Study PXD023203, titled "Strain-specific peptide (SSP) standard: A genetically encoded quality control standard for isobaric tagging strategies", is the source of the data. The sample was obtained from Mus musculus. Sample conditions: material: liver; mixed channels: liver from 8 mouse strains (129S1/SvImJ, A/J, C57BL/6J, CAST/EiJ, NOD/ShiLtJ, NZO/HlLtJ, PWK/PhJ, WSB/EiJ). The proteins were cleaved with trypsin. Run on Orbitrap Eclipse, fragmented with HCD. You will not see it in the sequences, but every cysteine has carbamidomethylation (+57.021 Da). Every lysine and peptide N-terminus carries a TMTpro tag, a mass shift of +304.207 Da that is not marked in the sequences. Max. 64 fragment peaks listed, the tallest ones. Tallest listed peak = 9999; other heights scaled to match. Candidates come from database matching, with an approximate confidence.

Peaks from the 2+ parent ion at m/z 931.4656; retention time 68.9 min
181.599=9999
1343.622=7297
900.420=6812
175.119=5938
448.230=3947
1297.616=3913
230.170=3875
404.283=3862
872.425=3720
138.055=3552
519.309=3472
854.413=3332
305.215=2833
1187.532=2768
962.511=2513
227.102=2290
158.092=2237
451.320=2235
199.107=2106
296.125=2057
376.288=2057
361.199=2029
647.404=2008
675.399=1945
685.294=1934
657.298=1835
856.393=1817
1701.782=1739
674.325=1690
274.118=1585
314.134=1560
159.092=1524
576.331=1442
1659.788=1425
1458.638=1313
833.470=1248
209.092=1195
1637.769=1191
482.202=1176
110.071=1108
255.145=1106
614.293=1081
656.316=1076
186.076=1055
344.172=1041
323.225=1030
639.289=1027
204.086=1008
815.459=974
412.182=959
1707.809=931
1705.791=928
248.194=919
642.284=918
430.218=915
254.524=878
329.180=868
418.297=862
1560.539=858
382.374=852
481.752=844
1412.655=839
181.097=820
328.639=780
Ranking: {"VDGVSAEPT(+27.99)PESWR": "90%"}
Modified residues: formylation on T9 | Precursor mass error: -0.6 ppm | Share of listed intensity explained: 55% | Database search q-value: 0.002 | Protein match: Long-chain fatty acid transport protein 2 (Slc27a2, O35488) | Protein positions: 198-211 | Order taken from the database: S5-A6, P8-T9, P10-E11
Marked peaks: 175.12 is y(1), 361.20 is y(2), 448.23 is y(3), 674.33 is y(5), 900.42 is y(7), 1187.53 is y(10), 1343.62 is y(12), 1458.64 is y(13), 404.28 is b(1), 519.31 is b(2), 576.33 is b(3), 675.40 is b(4), 833.47 is b(6), 962.51 is b(7), 158.09 is y(1)-NH3, 344.17 is y(2)-NH3, 430.22 is y(3)-H2O, 656.32 is y(5)-H2O, 657.30 is y(5)-NH3, 815.46 is b(6)-H2O, 376.29 is a(1), 647.40 is a(4), 199.11 is internal-EP-CO, 209.09 is internal-EP-H2O, 227.10 is internal-EP, 274.12 is internal-SW, 296.13 is internal-PES-H2O, 314.13 is internal-PES, 159.09 is imm W, 305.22 is cleaved tag